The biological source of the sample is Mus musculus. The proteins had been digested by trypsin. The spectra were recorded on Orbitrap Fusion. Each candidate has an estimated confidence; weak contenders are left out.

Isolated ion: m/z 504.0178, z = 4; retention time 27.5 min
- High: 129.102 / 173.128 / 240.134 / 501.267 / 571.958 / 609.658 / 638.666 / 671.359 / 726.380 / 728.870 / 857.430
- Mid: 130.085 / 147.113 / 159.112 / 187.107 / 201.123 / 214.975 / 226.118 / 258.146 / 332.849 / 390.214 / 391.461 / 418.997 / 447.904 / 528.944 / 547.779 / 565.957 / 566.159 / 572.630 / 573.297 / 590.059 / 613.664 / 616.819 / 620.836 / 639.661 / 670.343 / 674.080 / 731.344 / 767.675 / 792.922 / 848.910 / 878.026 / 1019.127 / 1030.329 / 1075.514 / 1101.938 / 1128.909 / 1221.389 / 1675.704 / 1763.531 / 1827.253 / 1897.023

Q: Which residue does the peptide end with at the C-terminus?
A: That is lysine (K).

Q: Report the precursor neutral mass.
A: Evaluating 4 × (m/z − 1.00728) gives 2012.042 Da.

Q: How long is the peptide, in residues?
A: It contains 17 residues.

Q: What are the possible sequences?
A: VSLEKDTKEEKPQPQEK (99%)

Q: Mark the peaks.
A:
147.11: y1 +K
501.27: y4 +PQE
726.38: y6 +PQ
620.84: y10^2
671.36: y11^2 +T
447.90: y11^3
728.87: y12^2 +D
792.92: y13^2 +K
528.94: y13^3
857.43: y14^2 +E
571.96: y14^3
609.66: y15^3 +L
638.67: y16^3 +S
187.11: b2 +VS
129.10: y1-H2O
130.09: y1-NH3
258.15: y2-H2O
547.78: y9-H2O^2
848.91: y14-NH3^2
159.11: a2
173.13: internal SL-CO
201.12: internal SL
226.12: internal PQ